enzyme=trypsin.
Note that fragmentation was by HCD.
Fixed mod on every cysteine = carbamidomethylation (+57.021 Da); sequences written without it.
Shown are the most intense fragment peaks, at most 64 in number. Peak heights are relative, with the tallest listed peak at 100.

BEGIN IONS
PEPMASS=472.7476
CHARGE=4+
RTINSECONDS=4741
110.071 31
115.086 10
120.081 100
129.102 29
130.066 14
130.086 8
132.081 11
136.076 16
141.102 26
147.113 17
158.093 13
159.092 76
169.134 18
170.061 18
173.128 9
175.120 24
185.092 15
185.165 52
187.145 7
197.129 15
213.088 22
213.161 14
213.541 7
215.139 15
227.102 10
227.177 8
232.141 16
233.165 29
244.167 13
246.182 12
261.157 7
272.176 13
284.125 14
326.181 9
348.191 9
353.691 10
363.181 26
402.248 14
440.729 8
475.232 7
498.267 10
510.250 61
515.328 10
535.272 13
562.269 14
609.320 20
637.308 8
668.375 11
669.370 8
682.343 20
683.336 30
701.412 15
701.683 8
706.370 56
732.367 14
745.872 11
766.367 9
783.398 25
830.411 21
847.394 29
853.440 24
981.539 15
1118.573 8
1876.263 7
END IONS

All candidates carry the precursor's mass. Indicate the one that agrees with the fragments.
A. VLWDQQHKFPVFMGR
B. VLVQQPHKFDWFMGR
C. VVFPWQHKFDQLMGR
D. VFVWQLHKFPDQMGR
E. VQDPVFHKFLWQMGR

Option: A; peptide: VLWDQQHKFPVFMGR. Series b and y, matched ions: 10 for A, 5 for B, 3 for C, 3 for D and 3 for E.

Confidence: 99%
Peak assignments:
mz,ion
175.120,y1 +R
232.141,y2 +G
363.181,y3 +M
510.250,y4 +F
609.320,y5 +V
706.370,y6 +P
353.691,y6^2
853.440,y7 +F
981.539,y8 +K
213.161,b2 +VL
158.093,y1-NH3
185.165,a2
169.134,internal-PV-CO
197.129,internal-PV
110.071,immonium H
120.081,immonium F
159.092,immonium W